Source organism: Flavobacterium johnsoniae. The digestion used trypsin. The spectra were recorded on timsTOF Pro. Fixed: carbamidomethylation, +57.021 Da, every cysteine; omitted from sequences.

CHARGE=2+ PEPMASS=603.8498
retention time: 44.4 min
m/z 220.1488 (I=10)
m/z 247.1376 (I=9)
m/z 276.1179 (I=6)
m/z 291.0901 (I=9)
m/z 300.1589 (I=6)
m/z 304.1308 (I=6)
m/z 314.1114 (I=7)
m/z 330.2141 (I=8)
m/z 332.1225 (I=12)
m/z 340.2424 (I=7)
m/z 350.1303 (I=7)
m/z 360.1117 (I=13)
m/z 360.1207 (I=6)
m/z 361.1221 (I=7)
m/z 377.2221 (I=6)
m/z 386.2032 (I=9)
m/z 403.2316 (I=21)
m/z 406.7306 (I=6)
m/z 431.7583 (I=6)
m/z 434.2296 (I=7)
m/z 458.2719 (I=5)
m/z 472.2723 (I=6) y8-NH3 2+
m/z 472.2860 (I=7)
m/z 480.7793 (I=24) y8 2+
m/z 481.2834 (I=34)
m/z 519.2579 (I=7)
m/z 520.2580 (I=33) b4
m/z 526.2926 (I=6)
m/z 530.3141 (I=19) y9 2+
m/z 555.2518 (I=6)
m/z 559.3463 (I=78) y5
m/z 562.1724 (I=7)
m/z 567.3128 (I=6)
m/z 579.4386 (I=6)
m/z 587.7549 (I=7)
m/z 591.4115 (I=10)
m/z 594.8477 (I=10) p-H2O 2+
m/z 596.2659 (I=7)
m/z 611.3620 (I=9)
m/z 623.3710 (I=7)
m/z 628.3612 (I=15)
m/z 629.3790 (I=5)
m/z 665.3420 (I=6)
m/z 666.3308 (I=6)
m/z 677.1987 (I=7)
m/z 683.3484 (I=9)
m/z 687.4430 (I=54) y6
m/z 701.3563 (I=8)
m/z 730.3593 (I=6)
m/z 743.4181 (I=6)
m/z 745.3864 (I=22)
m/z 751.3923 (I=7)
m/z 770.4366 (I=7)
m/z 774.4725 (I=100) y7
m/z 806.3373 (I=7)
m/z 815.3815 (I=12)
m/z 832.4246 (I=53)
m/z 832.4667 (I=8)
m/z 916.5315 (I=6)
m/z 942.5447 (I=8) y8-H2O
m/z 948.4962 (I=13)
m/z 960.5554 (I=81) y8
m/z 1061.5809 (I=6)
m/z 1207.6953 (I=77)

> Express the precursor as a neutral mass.
1205.685 Da, i.e. (m/z − 1.00728) × 2.

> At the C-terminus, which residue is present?
The residue is lysine (K).

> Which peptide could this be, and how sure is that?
{"FVWSKPTTIK": 0.99}

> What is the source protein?
Multifunctional fusion protein (secDF, Q5I6C2), residues 343 to 352 (not unique: other genes encoding it, 1).

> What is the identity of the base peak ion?
For m/z 774.4725, the assignment is y7: the last 7 residues (SKPTTIK), charge 1+.